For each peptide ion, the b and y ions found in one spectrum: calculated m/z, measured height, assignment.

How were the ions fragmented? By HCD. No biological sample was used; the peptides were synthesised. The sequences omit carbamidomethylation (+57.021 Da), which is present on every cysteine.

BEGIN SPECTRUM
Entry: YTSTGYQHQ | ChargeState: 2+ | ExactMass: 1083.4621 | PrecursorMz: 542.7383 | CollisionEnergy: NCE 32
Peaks
147.076(471) "y1"
265.118(390) "b2"
284.135(708) "y2"
412.194(113) "y3"
575.257(81) "y4"
632.279(465) "y5"
733.326(284) "y6"
820.358(999) "y7"
921.406(273) "y8"
END SPECTRUM

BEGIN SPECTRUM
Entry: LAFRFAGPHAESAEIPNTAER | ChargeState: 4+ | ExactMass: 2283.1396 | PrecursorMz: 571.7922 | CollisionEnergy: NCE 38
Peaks
175.119(300) "y1"
185.128(49) "b2"
304.162(81) "y2"
344.175(435) "y6 2+"
375.199(154) "y3"
382.216(14) "b7 2+"
430.742(24) "b8 2+"
476.246(346) "y4"
488.298(54) "b4"
499.272(703) "b9 2+"
534.791(418) "b10 2+"
590.289(580) "y5"
599.312(612) "b11 2+"
635.366(33) "b5"
642.828(464) "b12 2+"
678.346(262) "b13 2+"
687.342(999) "y6"
706.404(94) "b6"
742.868(379) "b14 2+"
763.425(269) "b7"
799.410(27) "b15 2+"
800.426(21) "y7"
860.478(67) "b8"
997.537(103) "b9"
1068.574(27) "b10"
1197.616(15) "b11"
1484.728(8) "b14"
END SPECTRUM

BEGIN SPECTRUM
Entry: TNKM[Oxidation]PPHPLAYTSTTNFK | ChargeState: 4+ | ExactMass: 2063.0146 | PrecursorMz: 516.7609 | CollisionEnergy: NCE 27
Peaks
147.113(184) "y1"
216.098(70) "b2"
255.140(20) "y4 2+"
294.181(58) "y2"
305.663(41) "y5 2+"
344.193(60) "b3"
349.179(45) "y6 2+"
408.224(113) "y3"
411.700(40) "b7 2+"
456.564(23) "b12 3+"
481.235(498) "y8 2+"
491.228(36) "b4"
492.921(49) "y13 3+"
509.272(350) "y4"
516.768(737) "b9 2+"
519.257(31) "b14 3+"
552.287(785) "b10 2+"
610.320(422) "y5"
633.819(999) "b11 2+"
684.342(127) "b12 2+"
697.352(541) "y6"
727.858(32) "b13 2+"
738.878(85) "y13 2+"
798.399(122) "y7"
822.393(54) "b7"
END SPECTRUM

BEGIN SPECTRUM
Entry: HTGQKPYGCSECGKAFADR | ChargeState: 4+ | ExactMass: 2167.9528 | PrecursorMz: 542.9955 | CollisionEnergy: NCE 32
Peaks
175.119(370) "y1"
181.095(72) "y3 2+"
239.114(544) "b2"
325.174(102) "b6 2+"
354.195(58) "y6 2+"
361.183(271) "y3"
382.706(84) "y7 2+"
424.194(228) "b4"
462.721(194) "y8 2+"
508.251(657) "y4"
515.232(185) "b9 2+"
539.898(574) "y14 3+"
552.289(280) "b5"
554.577(90) "b15 3+"
558.748(70) "b10 2+"
570.759(152) "y10 2+"
579.289(940) "y5"
582.596(197) "y15 3+"
623.269(155) "b11 2+"
644.289(246) "y17 3+"
649.342(91) "b6"
650.774(166) "y11 2+"
677.972(460) "y18 3+"
679.285(516) "y12 2+"
703.285(84) "b12 2+"
707.383(97) "y6"
731.796(135) "b13 2+"
760.816(482) "y13 2+"
764.405(126) "y7"
809.343(999) "y14 2+"
924.436(196) "y8"
END SPECTRUM

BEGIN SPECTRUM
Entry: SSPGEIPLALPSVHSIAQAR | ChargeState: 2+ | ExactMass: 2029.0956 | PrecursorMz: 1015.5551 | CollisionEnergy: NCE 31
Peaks
175.119(40) "y1"
458.188(166) "b5"
533.294(35) "y10 2+"
558.336(25) "y5"
571.272(175) "b6"
589.836(31) "y11 2+"
625.354(37) "y12 2+"
645.368(44) "y6"
730.423(387) "y14 2+"
781.409(34) "b8"
782.427(126) "y7"
786.965(44) "y15 2+"
852.446(81) "b9"
928.523(170) "y18 2+"
965.530(88) "b10"
1065.580(999) "y10"
1178.664(277) "y11"
1249.701(120) "y12"
1362.785(49) "y13"
1459.838(834) "y14"
END SPECTRUM

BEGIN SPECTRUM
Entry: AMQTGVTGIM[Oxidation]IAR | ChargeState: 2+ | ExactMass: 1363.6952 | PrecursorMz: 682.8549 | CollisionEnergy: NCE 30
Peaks
175.119(119) "y1"
203.085(197) "b2"
246.156(129) "y2"
331.143(261) "b3"
389.218(59) "y7 2+"
432.191(62) "b4"
489.213(34) "b5"
506.276(147) "y4"
588.281(55) "b6"
619.360(101) "y5"
676.381(569) "y6"
777.429(999) "y7"
859.434(38) "b9"
876.497(254) "y8"
933.519(695) "y9"
1034.566(767) "y10"
1162.625(152) "y11"
END SPECTRUM

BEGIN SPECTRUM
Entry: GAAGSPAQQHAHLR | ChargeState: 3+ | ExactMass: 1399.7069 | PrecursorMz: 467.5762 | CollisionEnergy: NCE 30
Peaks
129.066(345) "b2"
175.119(196) "y1"
200.103(90) "b3"
257.124(194) "b4"
288.203(49) "y2"
344.156(36) "b5"
381.212(51) "y6 2+"
425.262(85) "y3"
496.299(173) "y4"
529.286(49) "y9 2+"
572.802(999) "y10 2+"
633.358(248) "y5"
636.831(374) "y12 2+"
761.417(83) "y6"
END SPECTRUM

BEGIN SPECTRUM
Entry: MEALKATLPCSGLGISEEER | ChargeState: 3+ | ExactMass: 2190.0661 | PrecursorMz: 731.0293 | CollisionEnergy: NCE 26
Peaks
175.119(45) "y1"
261.090(156) "b2"
304.162(52) "y2"
332.127(102) "b3"
429.741(12) "b8 2+"
433.204(52) "y3"
445.212(40) "b4"
466.738(31) "y8 2+"
478.268(31) "b9 2+"
538.765(19) "y10 2+"
558.283(62) "b10 2+"
562.247(81) "y4"
573.307(12) "b5"
601.799(14) "b11 2+"
630.310(124) "b12 2+"
644.344(16) "b6"
649.279(636) "y5"
667.306(660) "y12 2+"
686.852(36) "b13 2+"
715.363(70) "b14 2+"
723.848(51) "y13 2+"
745.391(58) "b7"
762.363(219) "y6"
815.421(17) "b16 2+"
819.384(999) "y7"
858.475(426) "b8"
873.938(49) "y16 2+"
930.480(39) "y17 2+"
932.468(130) "y8"
965.999(135) "y18 2+"
989.490(175) "y9"
1030.520(51) "y19 2+"
1076.522(206) "y10"
1115.559(41) "b10"
1202.591(12) "b11"
1236.552(50) "y11"
1259.612(89) "b12"
1333.605(64) "y12"
1429.718(17) "b14"
END SPECTRUM

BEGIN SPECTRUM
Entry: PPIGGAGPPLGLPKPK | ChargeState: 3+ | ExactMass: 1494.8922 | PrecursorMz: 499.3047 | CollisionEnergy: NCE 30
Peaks
147.113(54) "y1"
235.160(33) "y4 2+"
244.166(206) "y2"
291.702(15) "y5 2+"
308.197(20) "b3"
320.213(9) "y6 2+"
365.218(13) "b4"
372.261(17) "y3"
422.240(23) "b5"
425.281(27) "y8 2+"
469.313(359) "y4"
473.808(83) "y9 2+"
493.277(41) "b6"
502.319(12) "y10 2+"
550.298(999) "b7"
582.397(42) "y5"
594.859(21) "y13 2+"
639.419(465) "y6"
647.351(61) "b8"
699.927(17) "y15 2+"
752.503(119) "y7"
849.556(291) "y8"
914.509(140) "b11"
1027.594(14) "b12"
END SPECTRUM

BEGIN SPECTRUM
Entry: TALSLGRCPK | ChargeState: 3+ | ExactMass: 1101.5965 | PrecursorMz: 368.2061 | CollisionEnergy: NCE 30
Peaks
147.113(162) "y1"
173.092(313) "b2"
244.166(139) "y2"
309.163(64) "y5 2+"
365.705(317) "y6 2+"
404.196(69) "y3"
409.221(985) "y7 2+"
465.763(796) "y8 2+"
501.282(329) "y9 2+"
560.297(16) "y4"
617.319(667) "y5"
730.403(461) "y6"
817.435(999) "y7"
END SPECTRUM

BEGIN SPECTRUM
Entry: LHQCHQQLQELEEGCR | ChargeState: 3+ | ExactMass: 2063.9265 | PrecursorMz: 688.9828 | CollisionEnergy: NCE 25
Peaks
175.119(23) "y1"
251.150(515) "b2"
338.653(22) "b5 2+"
379.209(98) "b3"
382.174(21) "y6 2+"
392.171(229) "y3"
402.682(141) "b6 2+"
466.711(711) "b7 2+"
510.724(37) "y8 2+"
521.214(246) "y4"
523.253(673) "b8 2+"
539.240(22) "b4"
567.266(34) "y9 2+"
587.283(742) "b9 2+"
631.296(22) "y10 2+"
650.256(533) "y5"
651.804(999) "b10 2+"
676.298(135) "b5"
695.325(81) "y11 2+"
708.346(409) "b11 2+"
763.340(520) "y6"
763.854(99) "y12 2+"
772.867(260) "b12 2+"
804.357(90) "b6"
837.389(157) "b13 2+"
843.870(178) "y13 2+"
892.383(665) "y7"
907.899(894) "y14 2+"
932.416(96) "b7"
976.429(38) "y15 2+"
1020.441(582) "y8"
1045.500(121) "b8"
1133.526(229) "y9"
1261.584(63) "y10"
END SPECTRUM